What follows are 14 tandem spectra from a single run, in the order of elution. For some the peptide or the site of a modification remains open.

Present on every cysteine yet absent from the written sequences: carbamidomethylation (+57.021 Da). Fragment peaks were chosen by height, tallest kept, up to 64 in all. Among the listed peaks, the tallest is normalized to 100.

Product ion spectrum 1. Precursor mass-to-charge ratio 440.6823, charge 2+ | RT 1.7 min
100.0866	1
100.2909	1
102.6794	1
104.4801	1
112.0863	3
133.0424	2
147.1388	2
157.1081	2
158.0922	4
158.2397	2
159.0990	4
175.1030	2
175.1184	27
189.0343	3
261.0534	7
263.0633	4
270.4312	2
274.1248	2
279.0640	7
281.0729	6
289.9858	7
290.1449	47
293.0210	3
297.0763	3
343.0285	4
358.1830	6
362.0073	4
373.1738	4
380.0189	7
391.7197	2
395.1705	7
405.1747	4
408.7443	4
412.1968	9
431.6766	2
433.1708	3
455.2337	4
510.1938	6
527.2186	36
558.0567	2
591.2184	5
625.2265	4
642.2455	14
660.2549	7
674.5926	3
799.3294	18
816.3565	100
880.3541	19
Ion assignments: 175.1184: y1 | 290.1449: y2 | 405.1747: y3 | 591.2184: b5 | 157.1081: y1-H2O | 158.0922: y1-NH3 | 660.2549: y6-CH4SO | 412.1968: b4-CH4SO | 527.2186: b5-CH4SO | 642.2455: b6-CH4SO | 431.6766: parent-H2O²⁺ | 880.3541: parent | 112.0863: R-NH3 immonium
Candidates:
1. RGM[Oxidation]DDDR: weak, 40%

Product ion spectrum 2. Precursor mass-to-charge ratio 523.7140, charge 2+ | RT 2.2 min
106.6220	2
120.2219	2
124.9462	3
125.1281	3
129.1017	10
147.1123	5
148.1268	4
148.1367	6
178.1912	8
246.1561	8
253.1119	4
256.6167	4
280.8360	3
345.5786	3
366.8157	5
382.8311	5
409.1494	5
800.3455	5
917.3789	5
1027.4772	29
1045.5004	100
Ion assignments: no ion series assigned
Candidates: none found

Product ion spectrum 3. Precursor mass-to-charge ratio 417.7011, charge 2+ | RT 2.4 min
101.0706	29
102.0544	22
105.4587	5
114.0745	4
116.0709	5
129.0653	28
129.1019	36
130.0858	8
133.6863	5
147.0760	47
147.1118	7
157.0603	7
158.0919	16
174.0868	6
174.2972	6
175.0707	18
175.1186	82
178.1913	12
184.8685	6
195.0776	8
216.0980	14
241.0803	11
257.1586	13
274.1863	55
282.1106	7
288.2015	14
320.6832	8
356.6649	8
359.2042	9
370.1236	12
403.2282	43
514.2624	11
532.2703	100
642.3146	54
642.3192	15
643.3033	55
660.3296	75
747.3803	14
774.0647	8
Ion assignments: 175.1186: y1 | 274.1863: y2 | 403.2282: y3 | 532.2703: y4 | 660.3296: y5 | 175.0707: b2 | 158.0919: y1-NH3 | 257.1586: y2-NH3 | 514.2624: y4-H2O | 642.3192: y5-H2O | 643.3033: y5-NH3 | 157.0603: b2-H2O | 147.0760: a2 | 216.0980: int(SQ) | 101.0706: Q immonium | 102.0544: E immonium
Candidates:
1. SSQEEVR: strong, 90%
Explained intensity: 68%
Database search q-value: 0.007

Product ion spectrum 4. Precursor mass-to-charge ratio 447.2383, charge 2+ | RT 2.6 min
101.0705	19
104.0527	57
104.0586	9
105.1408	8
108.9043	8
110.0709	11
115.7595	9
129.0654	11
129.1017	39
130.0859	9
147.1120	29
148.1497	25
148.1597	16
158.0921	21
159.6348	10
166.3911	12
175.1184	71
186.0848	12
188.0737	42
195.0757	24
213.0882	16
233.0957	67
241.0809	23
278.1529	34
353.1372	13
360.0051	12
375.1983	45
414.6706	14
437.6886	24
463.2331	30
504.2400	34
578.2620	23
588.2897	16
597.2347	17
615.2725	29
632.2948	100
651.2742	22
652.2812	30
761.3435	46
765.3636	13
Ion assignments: no ion series assigned
Candidates: unassigned

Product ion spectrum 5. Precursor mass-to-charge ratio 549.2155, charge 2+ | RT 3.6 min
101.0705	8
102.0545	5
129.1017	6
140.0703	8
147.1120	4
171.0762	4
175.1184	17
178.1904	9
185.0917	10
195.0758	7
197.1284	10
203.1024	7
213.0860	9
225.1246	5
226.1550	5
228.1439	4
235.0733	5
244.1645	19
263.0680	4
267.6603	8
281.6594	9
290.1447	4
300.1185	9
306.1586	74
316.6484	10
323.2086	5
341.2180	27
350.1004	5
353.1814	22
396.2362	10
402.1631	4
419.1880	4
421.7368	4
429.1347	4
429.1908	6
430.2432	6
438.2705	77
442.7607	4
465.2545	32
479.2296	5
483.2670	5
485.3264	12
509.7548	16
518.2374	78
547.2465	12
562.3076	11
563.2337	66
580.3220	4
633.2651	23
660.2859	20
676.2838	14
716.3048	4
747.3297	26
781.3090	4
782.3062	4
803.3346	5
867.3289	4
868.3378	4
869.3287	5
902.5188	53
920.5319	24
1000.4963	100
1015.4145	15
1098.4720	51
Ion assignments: no ion series assigned
Candidates: unassigned

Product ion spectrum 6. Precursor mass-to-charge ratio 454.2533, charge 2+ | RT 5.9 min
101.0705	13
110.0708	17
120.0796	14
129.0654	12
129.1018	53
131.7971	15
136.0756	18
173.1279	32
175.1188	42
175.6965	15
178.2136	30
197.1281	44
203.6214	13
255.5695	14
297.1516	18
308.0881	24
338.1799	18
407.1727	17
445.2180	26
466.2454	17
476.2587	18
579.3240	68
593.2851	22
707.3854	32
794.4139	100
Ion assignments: 175.1188: y1 | 338.1799: y2 | 466.2454: y3 | 579.3240: y4 | 707.3854: y5 | 794.4139: y6 | 173.1279: a2 | 101.0705: Q immonium | 136.0756: Y immonium
Candidates:
1. LSQLQYR: very strong, 98%
Explained intensity: 49%
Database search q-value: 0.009

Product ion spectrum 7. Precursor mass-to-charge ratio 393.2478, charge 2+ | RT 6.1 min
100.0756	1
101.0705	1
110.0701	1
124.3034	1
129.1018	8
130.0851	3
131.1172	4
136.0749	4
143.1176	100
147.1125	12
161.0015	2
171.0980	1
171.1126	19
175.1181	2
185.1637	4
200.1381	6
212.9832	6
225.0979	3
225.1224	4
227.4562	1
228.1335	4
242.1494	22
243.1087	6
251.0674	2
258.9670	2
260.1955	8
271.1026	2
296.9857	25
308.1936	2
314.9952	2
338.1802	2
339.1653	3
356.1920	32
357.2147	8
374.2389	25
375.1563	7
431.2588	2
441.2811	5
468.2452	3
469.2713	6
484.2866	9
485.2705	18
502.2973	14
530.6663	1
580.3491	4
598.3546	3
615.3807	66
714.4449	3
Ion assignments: 147.1125: y1 | 260.1955: y2 | 374.2389: y3 | 502.2973: y4 | 615.3807: y5 | 308.1936: y5²⁺ | 714.4449: y6 | 171.1126: b2 | 129.1018: y1-H2O | 130.0851: y1-NH3 | 357.2147: y3-NH3 | 484.2866: y4-H2O | 485.2705: y4-NH3 | 598.3546: y5-NH3 | 143.1176: a2 | 200.1381: int(NL-CO) | 228.1335: int(NL) | 242.1494: int(LQ) | 243.1087: int(QN) | 356.1920: int(LQN) | 101.0705: Q immonium
Candidates:
1. AVLQNLK: strong, 95%
Explained intensity: 79%
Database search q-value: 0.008

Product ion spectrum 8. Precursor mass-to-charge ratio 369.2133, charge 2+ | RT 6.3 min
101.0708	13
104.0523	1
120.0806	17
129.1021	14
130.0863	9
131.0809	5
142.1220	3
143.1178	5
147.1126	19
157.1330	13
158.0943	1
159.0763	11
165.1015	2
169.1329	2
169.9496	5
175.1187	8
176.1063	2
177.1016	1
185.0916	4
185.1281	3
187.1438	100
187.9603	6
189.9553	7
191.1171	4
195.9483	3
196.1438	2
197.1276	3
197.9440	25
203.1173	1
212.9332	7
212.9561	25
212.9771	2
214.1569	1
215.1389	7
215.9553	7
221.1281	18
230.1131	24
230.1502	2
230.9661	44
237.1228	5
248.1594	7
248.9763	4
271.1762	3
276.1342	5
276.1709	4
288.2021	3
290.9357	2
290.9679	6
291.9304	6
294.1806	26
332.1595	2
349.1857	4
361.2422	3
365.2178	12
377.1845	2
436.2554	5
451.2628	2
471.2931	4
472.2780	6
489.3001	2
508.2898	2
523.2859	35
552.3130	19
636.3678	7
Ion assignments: 147.1126: y1 | 294.1806: y2 | 365.2178: y3 | 436.2554: y4 | 523.2859: y5 | 636.3678: y6 | 215.1389: b2 | 129.1021: y1-H2O | 130.0863: y1-NH3 | 276.1709: y2-H2O | 197.1276: b2-H2O | 187.1438: a2 | 230.1131: int(SAA) | 377.1845: int(SAAF) | 120.0806: F immonium
Candidates:
1. TLSAAFK: strong, 95%
Explained intensity: 47%
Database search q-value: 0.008

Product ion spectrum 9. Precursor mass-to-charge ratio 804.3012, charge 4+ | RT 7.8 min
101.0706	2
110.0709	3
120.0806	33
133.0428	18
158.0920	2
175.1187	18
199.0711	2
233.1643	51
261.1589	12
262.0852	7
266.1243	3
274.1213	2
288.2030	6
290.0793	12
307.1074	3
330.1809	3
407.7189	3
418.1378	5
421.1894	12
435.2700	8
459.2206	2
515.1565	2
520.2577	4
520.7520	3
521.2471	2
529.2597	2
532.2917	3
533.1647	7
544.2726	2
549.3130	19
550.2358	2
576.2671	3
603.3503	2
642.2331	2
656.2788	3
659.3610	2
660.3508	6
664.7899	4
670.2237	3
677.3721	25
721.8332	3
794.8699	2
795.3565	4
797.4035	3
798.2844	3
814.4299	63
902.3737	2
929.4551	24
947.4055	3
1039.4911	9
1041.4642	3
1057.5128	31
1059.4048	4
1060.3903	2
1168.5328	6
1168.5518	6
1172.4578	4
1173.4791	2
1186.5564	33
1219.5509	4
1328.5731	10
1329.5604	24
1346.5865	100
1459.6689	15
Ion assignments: no ion series assigned
Candidates: no confident match

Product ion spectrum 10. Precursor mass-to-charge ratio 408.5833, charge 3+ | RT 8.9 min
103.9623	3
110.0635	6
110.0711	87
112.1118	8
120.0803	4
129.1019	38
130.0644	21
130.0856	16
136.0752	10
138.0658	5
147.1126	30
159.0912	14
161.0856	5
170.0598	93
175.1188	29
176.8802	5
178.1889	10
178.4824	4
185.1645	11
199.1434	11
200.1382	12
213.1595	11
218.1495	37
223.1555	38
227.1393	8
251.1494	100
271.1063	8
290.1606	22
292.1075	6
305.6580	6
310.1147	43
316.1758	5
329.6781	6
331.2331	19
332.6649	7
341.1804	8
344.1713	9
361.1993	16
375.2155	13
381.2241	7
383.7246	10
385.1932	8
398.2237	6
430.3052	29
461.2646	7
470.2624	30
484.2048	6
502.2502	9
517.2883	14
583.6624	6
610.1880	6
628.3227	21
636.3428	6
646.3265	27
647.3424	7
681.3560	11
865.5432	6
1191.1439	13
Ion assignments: no ion series assigned
Candidates: unknown

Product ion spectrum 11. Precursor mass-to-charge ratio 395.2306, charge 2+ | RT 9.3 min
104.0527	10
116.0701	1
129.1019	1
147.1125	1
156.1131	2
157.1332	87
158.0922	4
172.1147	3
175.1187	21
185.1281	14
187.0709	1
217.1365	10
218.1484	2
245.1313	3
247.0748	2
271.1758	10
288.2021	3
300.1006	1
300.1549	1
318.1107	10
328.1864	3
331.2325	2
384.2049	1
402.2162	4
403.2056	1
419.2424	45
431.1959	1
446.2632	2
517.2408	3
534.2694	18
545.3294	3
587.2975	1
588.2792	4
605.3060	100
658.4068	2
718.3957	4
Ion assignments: 147.1125: y1 | 218.1484: y2 | 331.2325: y3 | 446.2632: y4 | 545.3294: y5 | 658.4068: y6 | 245.1313: b2 | 129.1019: y1-H2O | 217.1365: a2 | 104.0527: M immonium
Candidates:
1. MLVDLAK: strong, 85%
Explained intensity: 10%
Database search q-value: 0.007

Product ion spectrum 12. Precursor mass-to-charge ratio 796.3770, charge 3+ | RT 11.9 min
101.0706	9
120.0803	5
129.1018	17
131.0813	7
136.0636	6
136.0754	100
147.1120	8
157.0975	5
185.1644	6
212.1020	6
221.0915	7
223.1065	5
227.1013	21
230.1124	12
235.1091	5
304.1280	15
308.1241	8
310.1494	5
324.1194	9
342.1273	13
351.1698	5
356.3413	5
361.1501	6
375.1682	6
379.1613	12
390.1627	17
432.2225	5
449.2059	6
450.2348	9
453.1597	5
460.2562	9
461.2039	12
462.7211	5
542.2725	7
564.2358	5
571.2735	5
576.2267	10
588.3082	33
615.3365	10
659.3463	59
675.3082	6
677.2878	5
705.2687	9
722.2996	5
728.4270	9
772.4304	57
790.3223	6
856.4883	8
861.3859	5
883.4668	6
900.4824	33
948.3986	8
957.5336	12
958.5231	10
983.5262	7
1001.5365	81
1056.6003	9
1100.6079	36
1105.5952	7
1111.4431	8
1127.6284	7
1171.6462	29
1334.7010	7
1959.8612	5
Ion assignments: no ion series assigned
Candidates: none found

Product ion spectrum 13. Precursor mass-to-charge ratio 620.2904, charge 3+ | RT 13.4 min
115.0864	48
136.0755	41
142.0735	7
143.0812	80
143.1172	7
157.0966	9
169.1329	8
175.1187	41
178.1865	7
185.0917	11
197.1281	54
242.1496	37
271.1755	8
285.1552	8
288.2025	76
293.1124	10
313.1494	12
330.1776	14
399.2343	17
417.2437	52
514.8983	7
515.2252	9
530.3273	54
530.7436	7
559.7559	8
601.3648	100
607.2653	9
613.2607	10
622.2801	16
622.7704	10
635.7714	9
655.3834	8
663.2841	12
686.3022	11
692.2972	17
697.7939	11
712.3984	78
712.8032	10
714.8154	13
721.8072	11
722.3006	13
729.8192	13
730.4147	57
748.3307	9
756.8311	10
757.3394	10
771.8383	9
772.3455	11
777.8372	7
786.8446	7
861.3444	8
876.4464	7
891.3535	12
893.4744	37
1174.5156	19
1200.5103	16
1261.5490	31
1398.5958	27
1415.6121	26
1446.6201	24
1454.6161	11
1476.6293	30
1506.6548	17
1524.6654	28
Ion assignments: no ion series assigned
Candidates: unknown

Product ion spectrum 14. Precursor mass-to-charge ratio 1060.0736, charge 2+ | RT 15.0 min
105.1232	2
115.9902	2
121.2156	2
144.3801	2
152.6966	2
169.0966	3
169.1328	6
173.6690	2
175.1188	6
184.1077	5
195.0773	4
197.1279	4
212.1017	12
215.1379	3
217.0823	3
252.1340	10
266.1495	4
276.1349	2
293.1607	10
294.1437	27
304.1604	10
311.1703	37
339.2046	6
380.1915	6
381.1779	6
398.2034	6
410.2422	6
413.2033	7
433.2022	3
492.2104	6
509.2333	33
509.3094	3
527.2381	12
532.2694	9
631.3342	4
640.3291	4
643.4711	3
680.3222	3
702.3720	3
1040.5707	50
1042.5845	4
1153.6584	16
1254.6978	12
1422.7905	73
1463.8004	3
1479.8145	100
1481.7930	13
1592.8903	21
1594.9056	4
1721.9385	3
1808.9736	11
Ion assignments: no ion series assigned
Candidates: none found

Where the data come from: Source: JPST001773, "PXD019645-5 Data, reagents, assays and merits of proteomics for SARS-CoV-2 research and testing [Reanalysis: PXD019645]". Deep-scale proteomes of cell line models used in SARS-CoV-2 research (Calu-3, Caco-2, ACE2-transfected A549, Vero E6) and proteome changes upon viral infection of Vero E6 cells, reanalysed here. The protease used was trypsin. MS used: Orbitrap Fusion Lumos.